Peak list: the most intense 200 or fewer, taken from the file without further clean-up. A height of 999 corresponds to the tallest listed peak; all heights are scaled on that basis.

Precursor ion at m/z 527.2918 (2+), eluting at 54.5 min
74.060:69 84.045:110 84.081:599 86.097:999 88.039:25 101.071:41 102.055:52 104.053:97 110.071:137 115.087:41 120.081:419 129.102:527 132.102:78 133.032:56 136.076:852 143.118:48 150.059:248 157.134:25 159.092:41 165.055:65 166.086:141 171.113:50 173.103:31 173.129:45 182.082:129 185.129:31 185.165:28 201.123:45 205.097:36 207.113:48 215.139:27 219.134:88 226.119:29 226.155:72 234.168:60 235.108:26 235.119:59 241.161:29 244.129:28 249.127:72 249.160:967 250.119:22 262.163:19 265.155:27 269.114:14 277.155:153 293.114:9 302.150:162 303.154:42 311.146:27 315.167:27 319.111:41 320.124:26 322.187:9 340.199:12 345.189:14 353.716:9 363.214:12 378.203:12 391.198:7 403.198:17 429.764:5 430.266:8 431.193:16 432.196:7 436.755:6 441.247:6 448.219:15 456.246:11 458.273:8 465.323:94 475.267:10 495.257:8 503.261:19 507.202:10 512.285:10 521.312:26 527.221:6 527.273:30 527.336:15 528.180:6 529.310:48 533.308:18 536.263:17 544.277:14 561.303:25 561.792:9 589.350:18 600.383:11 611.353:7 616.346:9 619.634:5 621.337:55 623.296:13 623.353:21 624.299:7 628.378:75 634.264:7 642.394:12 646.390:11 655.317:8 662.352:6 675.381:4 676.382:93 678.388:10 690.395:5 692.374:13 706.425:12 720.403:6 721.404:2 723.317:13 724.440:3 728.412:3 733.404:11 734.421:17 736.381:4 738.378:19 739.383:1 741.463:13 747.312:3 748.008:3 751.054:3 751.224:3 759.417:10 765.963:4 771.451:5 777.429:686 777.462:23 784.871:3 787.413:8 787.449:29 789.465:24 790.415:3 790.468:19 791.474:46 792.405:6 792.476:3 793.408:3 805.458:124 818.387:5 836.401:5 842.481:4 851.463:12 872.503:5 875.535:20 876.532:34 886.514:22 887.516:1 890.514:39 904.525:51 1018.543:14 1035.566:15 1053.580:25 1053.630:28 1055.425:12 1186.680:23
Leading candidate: YITSRIAVM
Certainty: high, 99%
Alternatives: none close
PTMs: none
Molecular formula: C47H80N12O13S
Calculated monoisotopic mass: 1052.5689 Da
Precursor error: +0.2 ppm
Matched intensity: 52%
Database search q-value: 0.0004
Protein match: Cyclin-G-associated kinase (GAK, O14976)
Taxon: Homo sapiens
Neutral mass: 1052.569 Da
Order not fixed by the main ion series: none
Ions assigned:
  150.059 y1 +M
  249.127 y2 +V
  589.350 y5 +RIA
  676.382 y6 +S
  777.429 y7 +T
  890.514 y8 +I
  277.155 b2 +YI
  378.203 b3 +T
  621.337 b5 +SR
  734.421 b6 +I
  805.458 b7 +A
  904.525 b8 +V
  759.417 y7-H2O
  872.503 y8-H2O
  436.755 y8-H2O++
  787.449 b7-H2O
  886.514 b8-H2O
  249.160 a2
  706.425 a6
  777.462 a7
  876.532 a8
  1053.580 p
  143.118 AV-CO internal
  157.134 IA-CO internal
  171.113 AV internal
  185.129 IA internal
  215.139 IT internal
  345.189 TSR internal
  458.273 ITSR internal
  74.060 Imm-T
  86.097 Imm-L/I
  104.053 Imm-M
  136.076 Imm-Y
  887.516 b8-H2O iso1

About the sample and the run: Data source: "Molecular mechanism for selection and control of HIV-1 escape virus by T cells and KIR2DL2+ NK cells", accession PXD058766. Species listed for the study: Homo sapiens and Human immunodeficiency virus 1. Sample details: strain: CD4.221-C*12:02; material: B lymphoblastoid cells; treatment: HIV-1 NL4-3 PolV472A infection; genotype: virus Pol V472A mutant; time: 3 days post infection; extract: HLA class I peptides (W6/32 immunoprecipitation); fraction: even fraction pool. The peptides were measured without protease digestion. Note that the instrument was Q Exactive HF.